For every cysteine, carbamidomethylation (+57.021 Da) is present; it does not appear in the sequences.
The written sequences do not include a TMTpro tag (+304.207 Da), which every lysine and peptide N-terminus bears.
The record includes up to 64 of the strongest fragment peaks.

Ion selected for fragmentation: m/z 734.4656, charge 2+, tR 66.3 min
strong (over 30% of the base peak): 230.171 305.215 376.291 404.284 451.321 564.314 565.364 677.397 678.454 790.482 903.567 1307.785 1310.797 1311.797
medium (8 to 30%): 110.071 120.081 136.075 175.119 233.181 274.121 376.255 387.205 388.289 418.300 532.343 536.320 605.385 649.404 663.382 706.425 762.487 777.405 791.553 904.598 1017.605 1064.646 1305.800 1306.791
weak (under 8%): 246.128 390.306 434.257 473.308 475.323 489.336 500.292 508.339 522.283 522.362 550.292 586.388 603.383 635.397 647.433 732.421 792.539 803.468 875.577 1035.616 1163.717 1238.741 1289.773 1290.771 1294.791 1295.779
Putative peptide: VCLLINK
How sure: 0.60
Close rivals: VCLLLNK, 0.35
The sequence fits with Ile and with Leu.
Measured neutral mass: 1466.917 Da
Matched peaks (top candidate): y1 = 451.32; y2 = 565.36; y3 = 678.45; y6 = 1064.65; b1 = 404.28; b2 = 564.31; b3 = 677.40; b4 = 790.48; b5 = 903.57; b6 = 1017.61; a1 = 376.29; a2 = 536.32; a3 = 649.40; a4 = 762.49; a5 = 875.58; int(CL-CO) = 246.13; int(CL) = 274.12; int(CLL) = 387.21; int(CLLI) = 500.29; whole tag = 305.22

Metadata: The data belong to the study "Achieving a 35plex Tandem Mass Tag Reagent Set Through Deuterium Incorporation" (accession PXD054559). Material from Homo sapiens was analysed. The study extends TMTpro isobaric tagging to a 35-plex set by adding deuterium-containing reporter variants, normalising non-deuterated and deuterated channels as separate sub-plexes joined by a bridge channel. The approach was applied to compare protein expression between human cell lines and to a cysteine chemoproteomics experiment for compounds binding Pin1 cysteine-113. Recorded for this sample: material: cells. The proteins were cleaved with trypsin. MS/MS fragmentation: HCD.